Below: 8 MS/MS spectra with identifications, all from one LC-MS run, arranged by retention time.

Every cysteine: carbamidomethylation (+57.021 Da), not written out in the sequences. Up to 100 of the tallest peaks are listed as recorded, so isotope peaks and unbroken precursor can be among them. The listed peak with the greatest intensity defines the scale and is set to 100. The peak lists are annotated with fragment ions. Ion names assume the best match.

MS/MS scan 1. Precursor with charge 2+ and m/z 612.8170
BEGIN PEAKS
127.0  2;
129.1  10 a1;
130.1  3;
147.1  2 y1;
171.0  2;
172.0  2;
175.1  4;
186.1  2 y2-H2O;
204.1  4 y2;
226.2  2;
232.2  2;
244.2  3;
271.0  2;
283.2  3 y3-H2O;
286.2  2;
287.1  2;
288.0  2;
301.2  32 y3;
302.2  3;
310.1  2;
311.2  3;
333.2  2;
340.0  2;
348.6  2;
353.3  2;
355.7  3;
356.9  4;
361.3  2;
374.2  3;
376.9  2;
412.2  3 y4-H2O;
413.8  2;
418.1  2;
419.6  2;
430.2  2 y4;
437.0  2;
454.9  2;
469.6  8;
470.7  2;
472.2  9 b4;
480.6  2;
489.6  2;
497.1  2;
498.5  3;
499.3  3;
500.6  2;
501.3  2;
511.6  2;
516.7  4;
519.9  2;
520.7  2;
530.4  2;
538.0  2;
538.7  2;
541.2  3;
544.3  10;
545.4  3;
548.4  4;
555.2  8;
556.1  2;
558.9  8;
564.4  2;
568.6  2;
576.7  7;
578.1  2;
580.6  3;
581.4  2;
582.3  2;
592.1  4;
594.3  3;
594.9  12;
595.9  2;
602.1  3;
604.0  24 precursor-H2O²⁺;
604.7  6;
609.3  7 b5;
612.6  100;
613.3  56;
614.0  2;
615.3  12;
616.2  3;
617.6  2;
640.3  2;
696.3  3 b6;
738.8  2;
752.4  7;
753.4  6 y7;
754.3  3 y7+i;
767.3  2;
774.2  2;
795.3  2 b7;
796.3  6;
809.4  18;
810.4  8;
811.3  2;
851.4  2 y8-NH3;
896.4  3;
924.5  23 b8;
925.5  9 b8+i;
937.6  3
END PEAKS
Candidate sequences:
#1 RLSDHSVEPGK (high)

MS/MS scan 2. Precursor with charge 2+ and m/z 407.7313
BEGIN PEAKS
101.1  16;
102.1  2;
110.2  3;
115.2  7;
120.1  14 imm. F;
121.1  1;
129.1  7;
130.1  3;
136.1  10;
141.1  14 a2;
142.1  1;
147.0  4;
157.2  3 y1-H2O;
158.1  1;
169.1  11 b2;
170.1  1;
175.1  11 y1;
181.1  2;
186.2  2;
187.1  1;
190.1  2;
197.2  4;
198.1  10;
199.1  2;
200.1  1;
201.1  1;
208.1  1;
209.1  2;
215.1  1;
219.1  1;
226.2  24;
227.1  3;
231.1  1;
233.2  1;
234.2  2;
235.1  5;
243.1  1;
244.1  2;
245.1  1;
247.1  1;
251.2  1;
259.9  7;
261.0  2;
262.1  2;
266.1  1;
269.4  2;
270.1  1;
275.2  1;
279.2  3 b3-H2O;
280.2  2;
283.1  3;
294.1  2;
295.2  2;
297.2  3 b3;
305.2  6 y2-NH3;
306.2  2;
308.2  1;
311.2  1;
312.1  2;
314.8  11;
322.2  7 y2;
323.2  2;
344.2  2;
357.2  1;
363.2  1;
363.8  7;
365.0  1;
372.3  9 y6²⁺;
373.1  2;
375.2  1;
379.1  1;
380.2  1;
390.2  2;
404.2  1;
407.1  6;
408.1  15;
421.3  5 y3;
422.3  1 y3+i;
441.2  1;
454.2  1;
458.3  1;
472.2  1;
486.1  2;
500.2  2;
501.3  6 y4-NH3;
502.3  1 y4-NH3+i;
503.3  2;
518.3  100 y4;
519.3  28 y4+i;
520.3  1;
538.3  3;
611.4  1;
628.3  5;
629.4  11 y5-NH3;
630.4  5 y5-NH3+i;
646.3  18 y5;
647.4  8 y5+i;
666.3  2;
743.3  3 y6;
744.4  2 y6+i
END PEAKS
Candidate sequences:
#1 APQPVFR (very high)

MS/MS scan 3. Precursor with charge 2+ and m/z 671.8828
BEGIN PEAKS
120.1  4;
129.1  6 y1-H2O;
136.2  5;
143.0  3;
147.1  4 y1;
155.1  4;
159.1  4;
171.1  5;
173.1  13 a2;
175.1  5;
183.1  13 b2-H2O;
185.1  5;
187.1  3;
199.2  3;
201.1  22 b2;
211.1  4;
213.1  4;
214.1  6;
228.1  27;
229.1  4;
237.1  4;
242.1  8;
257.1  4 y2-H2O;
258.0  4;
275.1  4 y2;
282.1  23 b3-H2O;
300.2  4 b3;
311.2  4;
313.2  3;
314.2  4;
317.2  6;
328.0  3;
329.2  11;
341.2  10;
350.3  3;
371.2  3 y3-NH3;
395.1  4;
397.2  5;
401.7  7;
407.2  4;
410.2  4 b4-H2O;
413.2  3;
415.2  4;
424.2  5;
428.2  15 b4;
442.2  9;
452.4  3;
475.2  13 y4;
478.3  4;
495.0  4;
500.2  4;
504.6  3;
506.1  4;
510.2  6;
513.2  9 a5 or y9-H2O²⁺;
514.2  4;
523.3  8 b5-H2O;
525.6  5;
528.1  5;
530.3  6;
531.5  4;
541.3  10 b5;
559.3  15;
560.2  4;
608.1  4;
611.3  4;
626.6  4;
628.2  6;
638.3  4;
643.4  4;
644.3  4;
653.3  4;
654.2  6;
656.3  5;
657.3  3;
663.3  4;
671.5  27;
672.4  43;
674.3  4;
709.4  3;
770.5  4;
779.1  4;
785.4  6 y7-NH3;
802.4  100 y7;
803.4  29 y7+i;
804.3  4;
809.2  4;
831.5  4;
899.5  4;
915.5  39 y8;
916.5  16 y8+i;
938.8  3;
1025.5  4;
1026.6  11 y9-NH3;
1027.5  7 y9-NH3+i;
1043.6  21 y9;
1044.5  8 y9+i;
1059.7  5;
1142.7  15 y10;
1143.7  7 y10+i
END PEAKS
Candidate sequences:
#1 VTVQLPTESIQK (very high)

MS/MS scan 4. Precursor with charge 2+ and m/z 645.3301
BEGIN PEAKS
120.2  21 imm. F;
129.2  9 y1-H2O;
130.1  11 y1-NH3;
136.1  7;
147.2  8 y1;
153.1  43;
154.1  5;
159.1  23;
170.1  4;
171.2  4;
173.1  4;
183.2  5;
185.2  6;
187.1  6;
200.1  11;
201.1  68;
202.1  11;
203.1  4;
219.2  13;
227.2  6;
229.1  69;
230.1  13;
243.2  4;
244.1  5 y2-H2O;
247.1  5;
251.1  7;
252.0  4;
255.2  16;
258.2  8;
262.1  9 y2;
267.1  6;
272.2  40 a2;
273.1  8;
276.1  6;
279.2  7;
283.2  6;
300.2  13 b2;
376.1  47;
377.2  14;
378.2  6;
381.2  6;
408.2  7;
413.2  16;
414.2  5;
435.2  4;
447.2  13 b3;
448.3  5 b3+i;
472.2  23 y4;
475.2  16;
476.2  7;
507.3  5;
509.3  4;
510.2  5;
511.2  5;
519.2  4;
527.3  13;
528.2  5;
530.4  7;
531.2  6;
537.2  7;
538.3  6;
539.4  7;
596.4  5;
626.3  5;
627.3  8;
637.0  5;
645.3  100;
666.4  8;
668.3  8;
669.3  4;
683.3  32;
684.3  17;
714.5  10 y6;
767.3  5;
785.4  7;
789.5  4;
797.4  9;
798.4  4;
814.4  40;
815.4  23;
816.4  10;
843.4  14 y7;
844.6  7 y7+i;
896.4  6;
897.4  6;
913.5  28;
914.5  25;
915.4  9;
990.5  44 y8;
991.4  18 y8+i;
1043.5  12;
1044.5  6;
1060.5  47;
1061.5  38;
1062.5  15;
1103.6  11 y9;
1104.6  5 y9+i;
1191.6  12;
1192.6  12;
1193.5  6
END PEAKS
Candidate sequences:
#1 WLFENQPIDK (very high)

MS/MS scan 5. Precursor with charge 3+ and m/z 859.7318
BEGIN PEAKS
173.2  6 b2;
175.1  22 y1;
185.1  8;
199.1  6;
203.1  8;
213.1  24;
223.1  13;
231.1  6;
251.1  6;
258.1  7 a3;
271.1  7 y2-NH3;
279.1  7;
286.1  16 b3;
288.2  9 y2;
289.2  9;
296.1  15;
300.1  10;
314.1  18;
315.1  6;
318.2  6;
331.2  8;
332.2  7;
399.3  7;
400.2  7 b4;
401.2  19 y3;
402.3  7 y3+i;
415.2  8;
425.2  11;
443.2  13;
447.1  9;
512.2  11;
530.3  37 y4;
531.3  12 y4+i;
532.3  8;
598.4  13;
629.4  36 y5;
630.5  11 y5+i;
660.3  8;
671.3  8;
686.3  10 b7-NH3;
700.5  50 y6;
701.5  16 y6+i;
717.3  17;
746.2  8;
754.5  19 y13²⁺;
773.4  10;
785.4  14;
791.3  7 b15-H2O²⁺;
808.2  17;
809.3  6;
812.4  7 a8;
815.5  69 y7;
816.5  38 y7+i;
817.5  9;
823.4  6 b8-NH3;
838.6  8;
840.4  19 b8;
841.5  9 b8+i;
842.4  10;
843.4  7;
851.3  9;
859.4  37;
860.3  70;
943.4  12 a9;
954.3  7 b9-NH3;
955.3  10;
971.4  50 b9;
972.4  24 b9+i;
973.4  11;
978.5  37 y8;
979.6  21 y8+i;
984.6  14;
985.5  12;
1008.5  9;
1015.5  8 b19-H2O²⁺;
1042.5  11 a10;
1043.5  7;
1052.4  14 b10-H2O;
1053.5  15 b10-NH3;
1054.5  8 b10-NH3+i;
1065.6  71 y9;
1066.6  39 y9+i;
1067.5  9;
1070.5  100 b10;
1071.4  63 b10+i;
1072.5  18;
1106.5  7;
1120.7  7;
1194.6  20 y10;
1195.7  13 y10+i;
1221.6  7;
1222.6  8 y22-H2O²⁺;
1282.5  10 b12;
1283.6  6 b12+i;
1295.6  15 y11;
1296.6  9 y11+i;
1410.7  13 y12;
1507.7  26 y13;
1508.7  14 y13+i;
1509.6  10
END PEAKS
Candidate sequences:
#1 DGLNSTDHMVPDTESYDAVEIIR (very high)

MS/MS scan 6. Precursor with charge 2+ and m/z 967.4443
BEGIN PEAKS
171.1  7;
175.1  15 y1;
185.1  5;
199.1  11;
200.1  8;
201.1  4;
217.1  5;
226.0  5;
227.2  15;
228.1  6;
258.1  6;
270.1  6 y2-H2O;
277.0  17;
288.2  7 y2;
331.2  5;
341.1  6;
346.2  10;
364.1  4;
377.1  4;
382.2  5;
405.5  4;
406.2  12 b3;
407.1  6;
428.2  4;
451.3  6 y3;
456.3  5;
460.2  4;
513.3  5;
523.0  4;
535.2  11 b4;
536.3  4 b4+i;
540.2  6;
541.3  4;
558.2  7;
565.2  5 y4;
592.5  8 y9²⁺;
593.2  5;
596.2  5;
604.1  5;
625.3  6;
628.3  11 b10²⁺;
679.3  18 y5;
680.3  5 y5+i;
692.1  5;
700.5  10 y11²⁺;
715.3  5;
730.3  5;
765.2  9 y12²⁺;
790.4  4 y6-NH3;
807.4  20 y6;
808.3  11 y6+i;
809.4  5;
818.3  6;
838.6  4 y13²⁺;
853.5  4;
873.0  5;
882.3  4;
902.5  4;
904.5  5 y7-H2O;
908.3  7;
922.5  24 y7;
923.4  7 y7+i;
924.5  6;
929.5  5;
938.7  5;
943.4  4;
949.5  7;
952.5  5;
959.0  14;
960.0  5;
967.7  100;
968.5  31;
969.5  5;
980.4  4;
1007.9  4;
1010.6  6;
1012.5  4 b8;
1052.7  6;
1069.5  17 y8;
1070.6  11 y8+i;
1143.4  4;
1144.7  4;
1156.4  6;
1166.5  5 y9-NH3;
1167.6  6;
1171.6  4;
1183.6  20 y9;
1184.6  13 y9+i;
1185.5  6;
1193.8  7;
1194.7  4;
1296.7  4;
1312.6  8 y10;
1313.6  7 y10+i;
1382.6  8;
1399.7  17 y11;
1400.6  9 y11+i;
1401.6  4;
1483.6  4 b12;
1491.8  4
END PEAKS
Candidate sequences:
#1 (pyro)-QFFESENFDKNNYIR (very high)

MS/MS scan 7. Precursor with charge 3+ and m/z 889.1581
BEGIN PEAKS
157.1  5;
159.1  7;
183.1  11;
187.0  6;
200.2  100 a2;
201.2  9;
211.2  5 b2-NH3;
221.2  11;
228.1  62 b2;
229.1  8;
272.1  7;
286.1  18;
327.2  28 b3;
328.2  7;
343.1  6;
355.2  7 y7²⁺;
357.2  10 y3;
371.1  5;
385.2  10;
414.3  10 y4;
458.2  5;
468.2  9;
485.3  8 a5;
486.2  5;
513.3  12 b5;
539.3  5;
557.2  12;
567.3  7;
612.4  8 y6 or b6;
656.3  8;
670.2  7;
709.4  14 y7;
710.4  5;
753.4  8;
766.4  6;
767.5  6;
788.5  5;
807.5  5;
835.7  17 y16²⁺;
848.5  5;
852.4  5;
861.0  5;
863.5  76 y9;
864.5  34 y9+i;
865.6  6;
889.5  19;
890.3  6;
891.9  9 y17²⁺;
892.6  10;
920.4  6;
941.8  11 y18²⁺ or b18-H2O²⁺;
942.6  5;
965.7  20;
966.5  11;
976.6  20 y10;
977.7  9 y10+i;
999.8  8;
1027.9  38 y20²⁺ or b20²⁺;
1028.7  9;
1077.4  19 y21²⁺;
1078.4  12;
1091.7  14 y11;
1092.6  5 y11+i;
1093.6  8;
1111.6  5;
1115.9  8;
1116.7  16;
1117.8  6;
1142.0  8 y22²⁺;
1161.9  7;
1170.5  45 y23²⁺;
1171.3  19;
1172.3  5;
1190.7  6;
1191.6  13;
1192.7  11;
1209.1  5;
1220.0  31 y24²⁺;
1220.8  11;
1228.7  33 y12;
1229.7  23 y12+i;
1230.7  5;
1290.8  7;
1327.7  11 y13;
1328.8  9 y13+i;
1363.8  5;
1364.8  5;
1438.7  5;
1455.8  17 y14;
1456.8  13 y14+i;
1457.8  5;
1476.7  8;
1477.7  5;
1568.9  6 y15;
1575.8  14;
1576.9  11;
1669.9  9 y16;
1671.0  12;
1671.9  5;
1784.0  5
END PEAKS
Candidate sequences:
#1 NIVGEVGDVITIQVHDIPGPPTGPIK (very high)

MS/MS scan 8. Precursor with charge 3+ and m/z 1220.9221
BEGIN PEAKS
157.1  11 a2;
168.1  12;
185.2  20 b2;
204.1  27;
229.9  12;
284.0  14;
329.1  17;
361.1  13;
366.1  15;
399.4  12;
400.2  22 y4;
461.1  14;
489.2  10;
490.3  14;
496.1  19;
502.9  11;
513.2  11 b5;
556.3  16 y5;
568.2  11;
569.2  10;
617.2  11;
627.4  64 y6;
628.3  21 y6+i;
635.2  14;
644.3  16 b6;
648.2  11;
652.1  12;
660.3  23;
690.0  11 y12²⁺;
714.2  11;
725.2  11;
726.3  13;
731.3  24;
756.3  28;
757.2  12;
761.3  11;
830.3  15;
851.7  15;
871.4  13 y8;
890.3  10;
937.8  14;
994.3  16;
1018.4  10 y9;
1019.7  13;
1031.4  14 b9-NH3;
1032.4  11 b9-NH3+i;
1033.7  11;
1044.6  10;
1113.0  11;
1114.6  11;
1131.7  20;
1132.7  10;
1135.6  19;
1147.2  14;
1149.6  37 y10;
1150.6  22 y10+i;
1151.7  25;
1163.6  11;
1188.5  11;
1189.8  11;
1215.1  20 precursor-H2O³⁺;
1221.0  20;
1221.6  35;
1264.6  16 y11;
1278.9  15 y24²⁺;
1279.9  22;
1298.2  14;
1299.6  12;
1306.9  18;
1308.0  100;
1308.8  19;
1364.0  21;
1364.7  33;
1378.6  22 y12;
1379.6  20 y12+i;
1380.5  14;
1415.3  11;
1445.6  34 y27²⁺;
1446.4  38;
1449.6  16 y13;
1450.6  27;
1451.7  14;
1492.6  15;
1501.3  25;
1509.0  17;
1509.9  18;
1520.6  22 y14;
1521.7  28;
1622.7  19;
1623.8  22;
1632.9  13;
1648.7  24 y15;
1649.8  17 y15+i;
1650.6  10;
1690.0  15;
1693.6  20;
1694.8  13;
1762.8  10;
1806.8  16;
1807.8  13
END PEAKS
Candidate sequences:
#1 LAVDNMQYLGEGTYTATALQAANDMFEDARPGVK (high)

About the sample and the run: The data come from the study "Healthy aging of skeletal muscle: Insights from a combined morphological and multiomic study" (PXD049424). The sample was prepared from Homo sapiens. Cryosections lysed in SDS buffer with sonication, reduced (TCEP), alkylated (IAA), S-Trap trypsin digestion; nano-LC C18 120 min gradient, DIA acquisition on Orbitrap with iRT standards; MaxQuant library-based LFQ. The sample: material: skeletal muscle biopsy; clinical group: healthy (no neuromuscular disorder); extract: whole tissue protein lysate, tryptic digest. The protein sample was treated with trypsin for digestion. Fragmentation was carried out by HCD, with Orbitrap Fusion Lumos as the instrument. MS2 resolution: low (0.5 m/z tolerance).